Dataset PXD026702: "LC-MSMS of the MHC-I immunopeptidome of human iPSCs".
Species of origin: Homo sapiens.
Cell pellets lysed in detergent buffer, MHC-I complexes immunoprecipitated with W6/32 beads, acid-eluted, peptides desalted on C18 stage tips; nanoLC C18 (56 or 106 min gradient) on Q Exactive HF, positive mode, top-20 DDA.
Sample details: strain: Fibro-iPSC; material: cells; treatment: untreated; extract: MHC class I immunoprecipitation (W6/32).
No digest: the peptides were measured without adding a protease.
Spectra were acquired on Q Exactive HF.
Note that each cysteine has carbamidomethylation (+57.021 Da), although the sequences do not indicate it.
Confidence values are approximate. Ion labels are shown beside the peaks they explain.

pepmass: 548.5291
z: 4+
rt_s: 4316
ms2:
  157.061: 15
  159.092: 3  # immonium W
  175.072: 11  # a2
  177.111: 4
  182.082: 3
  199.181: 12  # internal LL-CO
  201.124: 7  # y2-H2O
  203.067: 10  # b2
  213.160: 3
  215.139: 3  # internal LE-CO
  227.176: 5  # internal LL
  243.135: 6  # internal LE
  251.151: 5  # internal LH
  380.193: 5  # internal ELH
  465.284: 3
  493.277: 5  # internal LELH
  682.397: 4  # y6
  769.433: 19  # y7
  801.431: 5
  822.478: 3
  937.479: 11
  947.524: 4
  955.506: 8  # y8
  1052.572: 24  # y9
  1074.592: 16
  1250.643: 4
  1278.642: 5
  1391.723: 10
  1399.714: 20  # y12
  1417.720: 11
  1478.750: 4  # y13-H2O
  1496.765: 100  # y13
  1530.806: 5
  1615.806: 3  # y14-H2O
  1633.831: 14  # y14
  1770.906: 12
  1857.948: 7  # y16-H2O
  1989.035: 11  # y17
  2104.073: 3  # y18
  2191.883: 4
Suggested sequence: SDLELHPPSYPWSHRGLLS
Probability correct: 99%
Modified residues: none
Molecular formula: C100H147N27O29
Calculated monoisotopic mass: 2190.0858 Da
Precursor mass error: +0.7 ppm
Bond coverage: 9 of 18
Protein match: Cytochrome c1, heme protein, mitochondrial (CYC1, P08574)
Position in protein: 85-103
Neutral mass: 2190.087 Da